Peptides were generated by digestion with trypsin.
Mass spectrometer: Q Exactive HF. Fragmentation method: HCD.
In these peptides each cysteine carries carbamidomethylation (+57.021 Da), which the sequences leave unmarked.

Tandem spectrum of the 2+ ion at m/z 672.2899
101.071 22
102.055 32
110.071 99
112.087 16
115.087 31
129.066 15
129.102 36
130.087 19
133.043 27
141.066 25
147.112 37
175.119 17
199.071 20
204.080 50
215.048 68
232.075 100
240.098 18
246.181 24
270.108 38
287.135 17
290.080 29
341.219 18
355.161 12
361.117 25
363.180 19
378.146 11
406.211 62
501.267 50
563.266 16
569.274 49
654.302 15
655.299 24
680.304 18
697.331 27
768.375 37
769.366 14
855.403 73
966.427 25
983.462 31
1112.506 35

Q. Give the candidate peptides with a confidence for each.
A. ACEQSAQYCVK (prob. 0.99)

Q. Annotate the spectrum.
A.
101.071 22 immonium Q
102.055 32 immonium E
110.071 99 n/a
112.087 16 n/a
115.087 31 n/a
129.066 15 n/a
129.102 36 y(1)-18
130.087 19 y(1)-17
133.043 27 immonium C(cam)
141.066 25 n/a
147.112 37 y(1)
175.119 17 n/a
199.071 20 n/a
204.080 50 a(2)
215.048 68 n/a
232.075 100 b(2)
240.098 18 n/a
246.181 24 y(2)
270.108 38 n/a
287.135 17 internal-QSA
290.080 29 internal-CE
341.219 18 n/a
355.161 12 n/a
361.117 25 b(3)
363.180 19 n/a
378.146 11 n/a
406.211 62 y(3)
501.267 50 n/a
563.266 16 n/a
569.274 49 y(4)
654.302 15 n/a
655.299 24 n/a
680.304 18 y(5)-17
697.331 27 y(5)
768.375 37 y(6)
769.366 14 n/a
855.403 73 y(7)
966.427 25 y(8)-17
983.462 31 y(8)
1112.506 35 y(9)

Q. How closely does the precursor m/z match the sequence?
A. Computed m/z 672.2896, giving +0.5 ppm error.

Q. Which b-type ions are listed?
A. b2 and b3.